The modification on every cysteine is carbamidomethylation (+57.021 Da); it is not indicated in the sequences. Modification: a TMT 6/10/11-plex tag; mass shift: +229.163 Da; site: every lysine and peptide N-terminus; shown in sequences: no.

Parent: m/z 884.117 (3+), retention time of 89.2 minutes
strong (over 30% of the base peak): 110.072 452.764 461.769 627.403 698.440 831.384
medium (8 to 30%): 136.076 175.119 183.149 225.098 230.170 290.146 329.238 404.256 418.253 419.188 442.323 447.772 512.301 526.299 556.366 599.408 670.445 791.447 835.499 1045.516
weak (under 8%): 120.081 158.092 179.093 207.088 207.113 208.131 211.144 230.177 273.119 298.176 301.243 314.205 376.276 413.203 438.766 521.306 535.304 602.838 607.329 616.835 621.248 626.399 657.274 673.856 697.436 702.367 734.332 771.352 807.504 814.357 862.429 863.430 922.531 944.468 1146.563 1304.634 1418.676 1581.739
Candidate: VINAAHSFYNGTTTLPISDEDR
Posterior probability: 99%
PTMs: only the fixed ones; Matched intensity: 88%; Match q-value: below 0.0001
Peak labels:
immonium H 110.07
immonium F 120.08
immonium Y 136.08
y1-NH3 158.09
y1 175.12
internal LP-CO 183.15
internal HS-H2O 207.09
internal LP 211.14
internal HS 225.10
intact tag 230.17
y2-NH3 273.12
y2 290.15
internal PIS 298.18
a1 301.24
b1 329.24
internal PISD 413.20
b6^2 418.25
y3 419.19
b2 442.32
b7-H2O^2 452.76
b7^2 461.77
b8-H2O^2 526.30
b8^2 535.30
b3 556.37
a4 599.41
b9^2 616.84
y5 621.25
b4 627.40
internal PISDED 657.27
a5 670.45
b10^2 673.86
b5 698.44
b11^2 702.37
y6 734.33
a6 807.50
y7-NH3 814.36
y7 831.38
b6 835.50
b7 922.53
y8 944.47
y9 1045.52
y10 1146.56
y12 1304.63
y13 1418.68
y14 1581.74

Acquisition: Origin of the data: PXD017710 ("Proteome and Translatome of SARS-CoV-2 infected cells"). The sample was sourced from Homo sapiens. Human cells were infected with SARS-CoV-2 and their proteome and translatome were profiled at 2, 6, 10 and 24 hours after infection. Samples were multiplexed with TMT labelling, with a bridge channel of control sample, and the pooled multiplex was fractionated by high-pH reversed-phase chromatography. Experimental condition: run type: fraction series; material: cells; fraction: 4. The protease here was trypsin. Data were collected with HCD fragmentation on Q Exactive HF.